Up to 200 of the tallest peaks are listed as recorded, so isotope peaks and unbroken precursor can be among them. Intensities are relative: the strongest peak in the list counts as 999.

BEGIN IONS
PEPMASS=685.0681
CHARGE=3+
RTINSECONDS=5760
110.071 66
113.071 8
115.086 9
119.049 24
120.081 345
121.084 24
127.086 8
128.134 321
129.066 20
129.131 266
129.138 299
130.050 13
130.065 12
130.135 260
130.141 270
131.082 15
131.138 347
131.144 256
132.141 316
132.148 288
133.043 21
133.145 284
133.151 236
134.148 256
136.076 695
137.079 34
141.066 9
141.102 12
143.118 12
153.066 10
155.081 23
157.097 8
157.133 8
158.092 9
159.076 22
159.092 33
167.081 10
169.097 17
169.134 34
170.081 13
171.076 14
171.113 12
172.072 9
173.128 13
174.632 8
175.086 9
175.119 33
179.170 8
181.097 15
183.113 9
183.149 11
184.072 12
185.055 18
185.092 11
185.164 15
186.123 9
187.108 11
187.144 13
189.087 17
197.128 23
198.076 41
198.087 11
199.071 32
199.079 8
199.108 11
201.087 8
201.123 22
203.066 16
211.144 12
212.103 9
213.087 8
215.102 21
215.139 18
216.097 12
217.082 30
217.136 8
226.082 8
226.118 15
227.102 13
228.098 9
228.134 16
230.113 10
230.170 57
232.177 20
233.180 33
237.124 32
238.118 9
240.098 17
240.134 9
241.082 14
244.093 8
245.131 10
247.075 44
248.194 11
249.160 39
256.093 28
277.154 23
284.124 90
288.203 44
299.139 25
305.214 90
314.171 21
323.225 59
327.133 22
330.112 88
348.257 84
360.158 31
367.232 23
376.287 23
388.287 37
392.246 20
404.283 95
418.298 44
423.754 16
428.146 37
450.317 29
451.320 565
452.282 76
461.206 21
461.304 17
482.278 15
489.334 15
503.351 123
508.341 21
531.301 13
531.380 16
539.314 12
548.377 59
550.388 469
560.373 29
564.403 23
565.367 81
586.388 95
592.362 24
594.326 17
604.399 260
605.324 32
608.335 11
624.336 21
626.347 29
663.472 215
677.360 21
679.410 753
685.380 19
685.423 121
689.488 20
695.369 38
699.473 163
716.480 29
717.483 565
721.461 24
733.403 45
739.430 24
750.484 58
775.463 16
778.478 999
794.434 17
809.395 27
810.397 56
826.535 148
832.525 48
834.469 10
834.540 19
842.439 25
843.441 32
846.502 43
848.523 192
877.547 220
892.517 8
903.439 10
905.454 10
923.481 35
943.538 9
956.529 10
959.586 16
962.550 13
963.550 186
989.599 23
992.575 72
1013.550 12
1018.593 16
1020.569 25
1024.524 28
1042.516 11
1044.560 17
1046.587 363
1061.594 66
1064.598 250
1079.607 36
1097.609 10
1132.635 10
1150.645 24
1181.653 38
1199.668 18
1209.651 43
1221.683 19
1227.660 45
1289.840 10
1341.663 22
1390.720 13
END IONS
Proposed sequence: (+304.21)-VVTLMDTYYLVK(+304.21)
Certainty: 0.99
Chemical formula: C84[13C]14H159N15[15N]4O25S | Mass error: -0.1 ppm | Bond coverage: 11 of 11 | Protein: Replication factor C subunit 1 (Rfc1, A6JDF1) | Protein positions: 1004-1015 | Taxon: Rattus norvegicus
Fragment ions:
Imm-Y: 136.076
y(1): 451.320
b(4): 717.483
y(2): 550.388
b(7)-H2O: 1046.587
tag reporter: 131.138
tag reporter: 128.134
tag reporter: 132.141
tag reporter: 129.138
tag reporter: 132.148
tag reporter: 133.145
tag reporter: 130.141
tag reporter: 129.131
tag reporter: 130.135
b(3): 604.399
tag reporter: 131.144
tag reporter: 134.148
b(7): 1064.598
tag reporter: 133.151
y(3): 663.472
b(5): 848.523
b(6): 963.550
b(4)-H2O: 699.473
y(4): 826.535
b(2): 503.351
b(3)-H2O: 586.388
b(1): 404.283
cleaved tag: 305.214
b(8): 1227.660
MD internal: 247.075
b(8)-H2O: 1209.651
YL-CO internal: 249.160
Imm-Y 13C: 137.079
DT-H2O internal: 199.071
LMD internal: 360.158
DT internal: 217.082
YY-CO internal: 299.139
TL-H2O internal: 197.128
y(5): 989.599
a(1): 376.287
YL internal: 277.154
VT internal: 201.123
YY internal: 327.133
TLMD internal: 461.206
a(4): 689.488
a(8): 1199.668
TL internal: 215.139
DT-CO internal: 189.087
VT-CO internal: 173.128
TL-CO internal: 187.144
b(9): 1390.720
LM internal: 245.131
VT-H2O internal: 183.113
LM-CO internal: 217.136

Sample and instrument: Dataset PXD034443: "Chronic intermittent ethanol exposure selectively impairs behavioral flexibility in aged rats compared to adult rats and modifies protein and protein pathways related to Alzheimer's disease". The specimen is from Rattus norvegicus. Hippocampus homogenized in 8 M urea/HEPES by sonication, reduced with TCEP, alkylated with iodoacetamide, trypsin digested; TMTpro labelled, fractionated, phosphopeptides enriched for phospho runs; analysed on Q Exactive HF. Conditions of this sample: material: hippocampus; time: aged (70 weeks old at start); tmt mix: ethanol gavage and water gavage rats; fraction: 18. Peptides were produced with trypsin as the protease. Instrument | Q Exactive HF.